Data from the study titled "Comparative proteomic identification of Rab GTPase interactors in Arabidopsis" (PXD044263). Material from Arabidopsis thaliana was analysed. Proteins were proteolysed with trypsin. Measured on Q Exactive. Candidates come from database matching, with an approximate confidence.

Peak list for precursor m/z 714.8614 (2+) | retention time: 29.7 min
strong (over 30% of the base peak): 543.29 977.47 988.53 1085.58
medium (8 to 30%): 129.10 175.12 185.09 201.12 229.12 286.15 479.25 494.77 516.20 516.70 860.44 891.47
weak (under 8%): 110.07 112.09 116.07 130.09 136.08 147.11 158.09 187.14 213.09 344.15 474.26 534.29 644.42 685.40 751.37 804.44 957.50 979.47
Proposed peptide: VEDPPSC(+57.02)EVIRK
P(correct): 99%
Modified residues: carbamidomethylation on C7 | Elemental formula: C60H101N17O21S | Precursor error: +0.3 ppm | Share of listed intensity explained: 65% | Bond coverage: 6 of 11 | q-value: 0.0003 | Neutral mass: 1427.708 Da
Matched peaks: {"y1 +K": 147.11, "y6": 804.44, "y7 +S": 891.47, "y8 +P": 988.53, "y8++": 494.77, "y9 +P": 1085.58, "y9++": 543.29, "b2 +VE": 229.12, "b3 +D": 344.15, "y1-H2O": 129.10, "y1-NH3": 130.09, "y9-H2O++": 534.29, "a2": 201.12, "int. PS": 185.09, "int. DP": 213.09, "Imm-R-NH3": 112.09}